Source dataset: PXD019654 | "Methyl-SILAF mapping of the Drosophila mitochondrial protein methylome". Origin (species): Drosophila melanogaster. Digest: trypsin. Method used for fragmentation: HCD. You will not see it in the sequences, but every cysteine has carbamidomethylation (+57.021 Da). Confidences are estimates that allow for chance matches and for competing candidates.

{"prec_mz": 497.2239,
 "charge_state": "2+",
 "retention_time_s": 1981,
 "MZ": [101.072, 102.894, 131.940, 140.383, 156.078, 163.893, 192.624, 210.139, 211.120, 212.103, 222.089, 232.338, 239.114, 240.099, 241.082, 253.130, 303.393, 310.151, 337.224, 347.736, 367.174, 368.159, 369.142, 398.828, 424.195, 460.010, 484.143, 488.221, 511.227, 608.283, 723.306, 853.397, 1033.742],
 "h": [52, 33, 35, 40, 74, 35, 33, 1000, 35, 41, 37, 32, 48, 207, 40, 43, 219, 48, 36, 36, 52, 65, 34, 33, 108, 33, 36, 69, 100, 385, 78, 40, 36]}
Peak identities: y7 (608.283), b2-NH3 (240.099), y5 (424.195), y6 (511.227), b8-H2O (723.306), y1 (156.078), precursor-H2O²⁺ (488.221), b3-H2O (368.159), y4 (367.174), a1 (101.072), b2-H2O (239.114), y3 (310.151), y2 (253.130), int(GGP) (212.103), b3-NH3 (369.142)
Peptide matches:
1. QQEPSGGGPH | confident
Elemental formula: C40H60N14O16 | Monoisotopic mass: 992.4312 Da | Observed mass: 992.433 Da | Order not shown by the fragments: Q1-E3